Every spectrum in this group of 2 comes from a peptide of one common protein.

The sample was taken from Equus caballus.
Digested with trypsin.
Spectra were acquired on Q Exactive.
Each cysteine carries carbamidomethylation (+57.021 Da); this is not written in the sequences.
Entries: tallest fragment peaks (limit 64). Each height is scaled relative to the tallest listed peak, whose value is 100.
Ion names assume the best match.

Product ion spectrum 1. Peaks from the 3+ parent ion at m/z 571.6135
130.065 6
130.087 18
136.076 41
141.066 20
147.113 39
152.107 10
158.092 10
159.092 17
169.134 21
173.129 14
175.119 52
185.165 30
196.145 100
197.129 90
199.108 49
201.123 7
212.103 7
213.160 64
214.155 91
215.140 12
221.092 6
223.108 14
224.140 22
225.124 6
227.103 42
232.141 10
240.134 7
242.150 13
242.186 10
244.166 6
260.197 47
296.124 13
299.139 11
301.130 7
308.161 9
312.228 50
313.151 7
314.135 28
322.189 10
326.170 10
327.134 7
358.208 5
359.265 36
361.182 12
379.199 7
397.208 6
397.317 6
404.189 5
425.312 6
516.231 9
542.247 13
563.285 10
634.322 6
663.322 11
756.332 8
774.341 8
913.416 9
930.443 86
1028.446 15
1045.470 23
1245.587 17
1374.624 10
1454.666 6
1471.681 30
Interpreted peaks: a2+ at 214.155; y7+ at 930.443; y1+ at 175.119; imm(Y) at 136.076; y12+ at 1471.681; internal PES at 314.135; y8+ at 1045.470; b2-H2O+ at 224.140; y10+ at 1245.587; y8-NH3+ at 1028.446; b2+ at 242.150; internal PES-H2O at 296.124; internal PESLN[Deamidated] at 542.247; y3+ at 361.182; y5-NH3+ at 663.322; y11+ at 1374.624; y1-NH3+ at 158.092; y7-NH3+ at 913.416; b2-NH3+ at 225.124; y12-NH3+ at 1454.666
Candidate: QLPESLN[Deamidated]SYYRGER
P(correct): 99%

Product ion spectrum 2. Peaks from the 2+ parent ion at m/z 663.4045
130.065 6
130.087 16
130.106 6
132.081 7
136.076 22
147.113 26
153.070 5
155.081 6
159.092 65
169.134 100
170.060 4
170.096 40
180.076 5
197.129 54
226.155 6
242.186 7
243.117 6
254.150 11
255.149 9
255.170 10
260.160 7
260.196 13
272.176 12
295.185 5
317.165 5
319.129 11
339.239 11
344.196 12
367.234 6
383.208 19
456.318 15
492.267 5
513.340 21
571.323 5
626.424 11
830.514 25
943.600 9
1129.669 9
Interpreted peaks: a2+ at 169.134; imm(W) at 159.092; b2+ at 197.129; y1+ at 147.113; y8+ at 830.514; y5+ at 513.340; b3+ at 383.208; y1-NH3+ at 130.087; y4+ at 456.318; y2+ at 260.196; internal GPV at 254.150; y6+ at 626.424; y9+ at 943.600; y10+ at 1129.669; y2-H2O+ at 242.186; internal GP at 155.081; internal LGPV at 367.234
Candidate: PVWLGFLGPVIK
P(correct): 99%

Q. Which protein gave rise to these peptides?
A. Ceruloplasmin (CP, F6PQ46).

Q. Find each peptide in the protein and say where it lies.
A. PVWLGFLGPVIK (86-97), QLPESLNSYYRGER (719-732).

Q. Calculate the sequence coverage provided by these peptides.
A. Coverage by residue: 26 of 1066 (2%).